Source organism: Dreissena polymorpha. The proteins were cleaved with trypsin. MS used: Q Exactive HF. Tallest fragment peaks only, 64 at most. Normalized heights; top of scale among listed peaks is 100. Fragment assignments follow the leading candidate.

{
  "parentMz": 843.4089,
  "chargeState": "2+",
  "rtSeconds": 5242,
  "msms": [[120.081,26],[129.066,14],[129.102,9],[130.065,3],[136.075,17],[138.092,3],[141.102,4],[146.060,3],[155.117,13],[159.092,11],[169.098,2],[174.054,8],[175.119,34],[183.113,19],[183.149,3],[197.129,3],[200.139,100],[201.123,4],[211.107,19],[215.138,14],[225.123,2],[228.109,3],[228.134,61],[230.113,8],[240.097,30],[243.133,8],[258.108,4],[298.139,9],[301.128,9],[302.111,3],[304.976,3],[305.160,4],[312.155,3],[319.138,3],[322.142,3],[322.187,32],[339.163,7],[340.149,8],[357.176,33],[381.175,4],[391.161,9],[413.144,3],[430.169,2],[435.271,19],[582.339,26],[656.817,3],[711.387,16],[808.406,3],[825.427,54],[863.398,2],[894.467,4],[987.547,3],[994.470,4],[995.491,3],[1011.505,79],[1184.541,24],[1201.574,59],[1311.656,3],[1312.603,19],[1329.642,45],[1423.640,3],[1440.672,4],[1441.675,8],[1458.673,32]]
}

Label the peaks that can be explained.
200.14 a2, 1011.51 y7, 228.13 b2, 1201.57 y8, 825.43 y6, 1329.64 y9, 175.12 y1, 357.18 b3, 322.19 y2, 1458.67 y10, 240.10 internal EQ-H2O, 120.08 Imm-F, 582.34 y4, 1184.54 y8-NH3, 211.11 b2-NH3, 1312.60 y9-NH3, 435.27 y3, 711.39 y5, 215.14 internal LE-CO, 159.09 Imm-W, 301.13 internal WN, 391.16 internal NEF, 243.13 internal LE, 230.11 internal EQ-CO, 340.15 b3-NH3, 339.16 b3-H2O, 258.11 internal EQ, 994.47 y7-NH3, 305.16 y2-NH3, 1440.67 y10-H2O, 319.14 internal QW[+3.9949], 430.17 internal WNE, 225.12 internal LE-H2O

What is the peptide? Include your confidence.
NLEQW[+3.9949]WNEFIFR
Probability: 0.90

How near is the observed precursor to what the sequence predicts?
The calculated m/z comes out at 843.4072, for an error of +2.0 ppm.

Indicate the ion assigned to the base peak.
You are looking at a2 at m/z 200.139, which corresponds to the first 2 residues (NL), charge 1+, minus CO.

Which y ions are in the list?
y1, y2, y3, y4, y5, y6, y7, y8, y9 and y10.